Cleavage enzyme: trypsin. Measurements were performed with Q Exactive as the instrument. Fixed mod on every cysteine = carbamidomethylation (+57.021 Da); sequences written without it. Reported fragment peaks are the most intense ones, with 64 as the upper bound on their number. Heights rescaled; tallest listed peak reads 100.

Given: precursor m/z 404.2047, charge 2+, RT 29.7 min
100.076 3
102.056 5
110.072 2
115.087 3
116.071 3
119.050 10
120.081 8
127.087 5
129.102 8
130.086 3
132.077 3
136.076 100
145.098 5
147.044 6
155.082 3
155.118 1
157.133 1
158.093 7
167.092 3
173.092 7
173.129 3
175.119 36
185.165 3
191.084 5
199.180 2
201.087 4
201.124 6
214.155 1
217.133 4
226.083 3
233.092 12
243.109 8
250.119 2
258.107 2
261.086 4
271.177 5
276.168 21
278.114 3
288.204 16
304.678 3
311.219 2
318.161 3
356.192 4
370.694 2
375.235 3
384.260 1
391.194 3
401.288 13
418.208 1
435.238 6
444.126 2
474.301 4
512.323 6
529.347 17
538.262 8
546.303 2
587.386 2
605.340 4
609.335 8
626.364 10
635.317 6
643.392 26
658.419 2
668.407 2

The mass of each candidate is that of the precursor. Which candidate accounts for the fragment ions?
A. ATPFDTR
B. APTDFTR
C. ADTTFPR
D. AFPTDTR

A: ATPFDTR. Ion types: b and y; matched: 7 for A, 3 for B, 1 for C and 3 for D.

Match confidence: 0.99
Explained peaks: 120.081 is immonium F | 145.098 is a2 | 155.082 is b2-H2O | 158.093 is y1-NH3 | 173.092 is b2 | 175.119 is y1 | 276.168 is y2 | 318.161 is y5++ | 391.194 is y3 | 538.262 is y4 | 635.317 is y5